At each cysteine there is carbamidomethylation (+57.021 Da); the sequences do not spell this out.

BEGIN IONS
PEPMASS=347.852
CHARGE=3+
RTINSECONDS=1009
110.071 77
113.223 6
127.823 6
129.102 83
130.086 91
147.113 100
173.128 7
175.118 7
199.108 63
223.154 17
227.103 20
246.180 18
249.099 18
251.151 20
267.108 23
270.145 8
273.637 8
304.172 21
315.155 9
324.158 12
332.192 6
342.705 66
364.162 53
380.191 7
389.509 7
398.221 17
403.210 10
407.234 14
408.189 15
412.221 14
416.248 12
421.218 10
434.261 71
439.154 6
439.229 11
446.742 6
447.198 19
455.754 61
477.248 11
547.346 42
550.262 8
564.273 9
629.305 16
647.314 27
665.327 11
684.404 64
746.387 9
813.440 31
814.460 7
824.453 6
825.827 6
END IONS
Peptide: MPEHISTVK
Chance of being right: 0.99
Other possibilities: none in contention
Monoisotopic mass: 1040.5325 Da
Explained intensity: 79%
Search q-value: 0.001
Protein: Cartilage intermediate layer protein 1 (CILP, O75339)
Organism: Homo sapiens
Residues the ladder does not order: S6-T7
Fragment matches: 147.113 = y1, 246.180 = y2, 434.261 = y4, 547.346 = y5, 684.404 = y6, 342.705 = y6++, 813.440 = y7, 455.754 = y8++, 304.172 = y8+++, 129.102 = y1-H2O, 130.086 = y1-NH3, 416.248 = y4-H2O, 398.221 = y7-H2O++, 199.108 = int PE-CO, 223.154 = int HI-CO, 227.103 = int PE, 249.099 = int EH-H2O, 251.151 = int HI, 267.108 = int EH, 364.162 = int PEH, 380.191 = int EHI, 439.229 = int HIST, 477.248 = int PEHI, 665.327 = int PEHIST, 110.071 = imm(H)

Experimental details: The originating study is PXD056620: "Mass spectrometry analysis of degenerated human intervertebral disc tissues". The sample was obtained from Homo sapiens. Sample details: material: intervertebral disc; clinical group: degenerative disc disease. Enzymatic digestion was performed using trypsin. Fragmentation by HCD; spectra measured on Q Exactive HF.